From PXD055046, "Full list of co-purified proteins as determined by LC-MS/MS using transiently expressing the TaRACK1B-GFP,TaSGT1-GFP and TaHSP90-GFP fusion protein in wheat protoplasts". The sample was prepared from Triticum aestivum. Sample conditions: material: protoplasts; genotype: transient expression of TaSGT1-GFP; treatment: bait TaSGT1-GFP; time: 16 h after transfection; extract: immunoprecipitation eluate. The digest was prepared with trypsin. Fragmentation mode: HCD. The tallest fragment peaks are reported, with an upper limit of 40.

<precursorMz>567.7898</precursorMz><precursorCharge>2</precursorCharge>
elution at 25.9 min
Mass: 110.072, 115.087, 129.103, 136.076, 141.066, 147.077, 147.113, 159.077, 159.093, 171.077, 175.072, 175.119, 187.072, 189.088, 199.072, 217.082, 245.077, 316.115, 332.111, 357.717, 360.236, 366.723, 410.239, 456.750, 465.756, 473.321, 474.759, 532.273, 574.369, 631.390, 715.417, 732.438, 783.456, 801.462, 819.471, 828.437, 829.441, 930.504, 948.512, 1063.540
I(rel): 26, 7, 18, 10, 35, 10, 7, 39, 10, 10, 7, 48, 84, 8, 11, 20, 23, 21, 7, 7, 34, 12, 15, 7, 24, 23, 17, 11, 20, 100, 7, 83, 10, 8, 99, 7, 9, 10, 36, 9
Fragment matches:
y1+ 175.12
y3+ 360.24
y4+ 473.32
y5+ 574.37
y6+ 631.39
y7+ 732.44
y7++ 366.72
y8+ 819.47
y8++ 410.24
y9+ 948.51
y9++ 474.76
y10+ 1063.54
y10++ 532.27
b2+ 187.07
b3+ 316.12
y7-NH3+ 715.42
y7-H2O++ 357.72
y8-H2O+ 801.46
y9-H2O+ 930.50
y9-H2O++ 465.76
a2+ 159.08
ST-H2O internal 171.08
ST internal 189.09
ES-H2O internal 199.07
ES internal 217.08
DE internal 245.08
DES internal 332.11
Peptide: ADESTGTIGKR [0.99]
PTMs: none
Formula: C45H79N15O19
Theoretical neutral mass: 1133.5677 Da
Precursor error: -2.3 ppm
Share of listed intensity explained: 83%
Backbone bonds with an ion: 9 of 10
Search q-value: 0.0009
Precursor neutral mass: 1133.565 Da
Termini: one end was not made by the enzyme